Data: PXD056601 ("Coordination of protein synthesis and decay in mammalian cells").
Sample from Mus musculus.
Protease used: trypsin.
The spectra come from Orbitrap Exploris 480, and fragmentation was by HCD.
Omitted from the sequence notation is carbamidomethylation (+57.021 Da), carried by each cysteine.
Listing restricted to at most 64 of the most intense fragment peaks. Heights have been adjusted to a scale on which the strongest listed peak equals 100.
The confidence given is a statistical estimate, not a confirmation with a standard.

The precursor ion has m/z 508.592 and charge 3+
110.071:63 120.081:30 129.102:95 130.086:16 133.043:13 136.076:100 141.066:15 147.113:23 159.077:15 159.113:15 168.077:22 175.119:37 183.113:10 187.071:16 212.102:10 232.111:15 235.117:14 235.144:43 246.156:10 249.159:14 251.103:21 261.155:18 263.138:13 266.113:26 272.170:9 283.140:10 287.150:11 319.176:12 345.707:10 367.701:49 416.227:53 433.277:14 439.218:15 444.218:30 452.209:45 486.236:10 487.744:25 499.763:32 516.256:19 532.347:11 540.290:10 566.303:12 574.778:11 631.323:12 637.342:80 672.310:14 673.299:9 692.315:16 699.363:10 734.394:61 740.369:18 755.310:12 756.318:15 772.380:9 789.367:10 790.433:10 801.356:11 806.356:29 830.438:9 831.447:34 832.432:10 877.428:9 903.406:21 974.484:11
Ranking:
1. VYISSPHSSPAHNK 0.99
Theoretical neutral mass: 1522.7528 Da
Intensity explained: 33%
Bond coverage: 8 of 13
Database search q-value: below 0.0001
Taxon: Mus musculus
Peak identities: 110.071 = H immonium, 129.102 = y1-H2O, 130.086 = y1-NH3, 136.076 = Y immonium, 147.113 = y1, 235.144 = a2, 261.155 = y2, 263.138 = b2, 439.218 = y8²⁺, 487.744 = y9²⁺, 566.303 = y5, 574.778 = y11²⁺, 631.323 = y12²⁺, 740.369 = y7, 877.428 = y8, 974.484 = y9